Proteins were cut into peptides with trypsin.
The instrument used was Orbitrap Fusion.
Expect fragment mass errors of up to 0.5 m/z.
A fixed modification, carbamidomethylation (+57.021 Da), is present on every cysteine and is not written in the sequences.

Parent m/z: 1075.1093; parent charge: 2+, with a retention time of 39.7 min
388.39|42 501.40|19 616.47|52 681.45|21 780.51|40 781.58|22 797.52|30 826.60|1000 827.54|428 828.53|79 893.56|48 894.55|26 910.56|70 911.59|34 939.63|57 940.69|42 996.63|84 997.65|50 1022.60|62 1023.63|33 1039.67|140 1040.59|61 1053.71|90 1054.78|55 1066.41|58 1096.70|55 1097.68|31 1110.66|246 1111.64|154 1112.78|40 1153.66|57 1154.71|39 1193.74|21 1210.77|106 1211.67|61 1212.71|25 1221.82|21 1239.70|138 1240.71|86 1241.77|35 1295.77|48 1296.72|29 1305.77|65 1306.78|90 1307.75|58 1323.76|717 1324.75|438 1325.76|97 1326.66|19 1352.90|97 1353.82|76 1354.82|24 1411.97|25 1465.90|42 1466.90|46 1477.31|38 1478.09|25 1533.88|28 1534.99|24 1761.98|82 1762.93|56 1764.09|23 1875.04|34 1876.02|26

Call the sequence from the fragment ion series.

Precursor m/z 1075.1093 at 2+ works out to 2148.204 Da neutral mass.

y series, reading in from the C-terminus, initial value water plus a proton (19.018):
y 388.39: +369.37 = a gap that this step does not resolve
y 501.40: +113.01 = L/I
y 616.47: +115.07 = D
y 826.60: +210.13 = a gap that could be L/I + P
y 939.63: +113.03 = L/I
y 996.63: +57.00 = G
y 1053.71: +57.08 = G
y 1110.66: +56.95 = G
y 1239.70: +129.04 = E
y 1352.90: +113.20 = L/I
y 1465.90: +113.00 = L/I
Last y ion to MH+: 683.31 = a gap that this step does not resolve

Reading the b ions from the N-terminus, with a proton (1.007) as the start:
b 797.52: +796.51 = a gap that this step does not resolve
b 910.56: +113.04 = L/I
b 1039.67: +129.11 = E
b 1096.70: +57.03 = G
b 1153.66: +56.96 = G
b 1210.77: +57.11 = G
b 1323.76: +112.99 = L/I
b 1533.88: +210.12 = a gap that could be L/I + P
b 1761.98: +228.10 = a gap that could be D + L/I, or E + V, or M + P, or N + N
b 1875.04: +113.06 = L/I
Taking water and the last b ion from MH+ leaves 256.16 = maybe K/Q + K/Q

Reading, N- to C-terminus: [683.31 Da]LLEGGGL[210.12 Da]DLL[256.16 Da] (unresolved stretches are given as masses). Leu and Ile weigh the same, so both are written L.

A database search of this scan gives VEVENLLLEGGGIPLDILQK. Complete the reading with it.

VEVENL weighs 683.349, for the gap of 683.31.
PL weighs 210.137, for the gap of 210.12.
QK weighs 256.154, for the gap of 256.16.
Peptide mass: 2148.204 Da (calculated).

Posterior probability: 99%
Ion assignments: [(388.39, "y3"), (501.40, "y4"), (616.47, "y5"), (780.51, "b7-NH3"), (781.58, "b7-NH3 isotope"), (797.52, "b7"), (826.60, "y7"), (827.54, "y7 isotope"), (893.56, "b8-NH3"), (894.55, "b8-NH3 isotope"), (910.56, "b8"), (939.63, "y8"), (940.69, "y8 isotope"), (996.63, "y9"), (997.65, "y9 isotope"), (1022.60, "b9-NH3"), (1023.63, "b9-NH3 isotope"), (1039.67, "b9"), (1040.59, "b9 isotope"), (1053.71, "y10"), (1054.78, "y10 isotope"), (1096.70, "b10"), (1097.68, "b10 isotope"), (1110.66, "y11"), (1111.64, "y11 isotope"), (1153.66, "b11"), (1154.71, "b11 isotope"), (1193.74, "b12-NH3"), (1210.77, "b12"), (1211.67, "b12 isotope"), (1221.82, "y12-H2O"), (1239.70, "y12"), (1240.71, "y12 isotope"), (1295.77, "a13"), (1305.77, "b13-H2O"), (1306.78, "b13-NH3"), (1307.75, "b13-NH3 isotope"), (1323.76, "b13"), (1324.75, "b13 isotope"), (1352.90, "y13"), (1353.82, "y13 isotope"), (1465.90, "y14"), (1466.90, "y14 isotope"), (1533.88, "b15"), (1534.99, "b15 isotope"), (1761.98, "b17"), (1762.93, "b17 isotope"), (1875.04, "b18"), (1876.02, "b18 isotope")]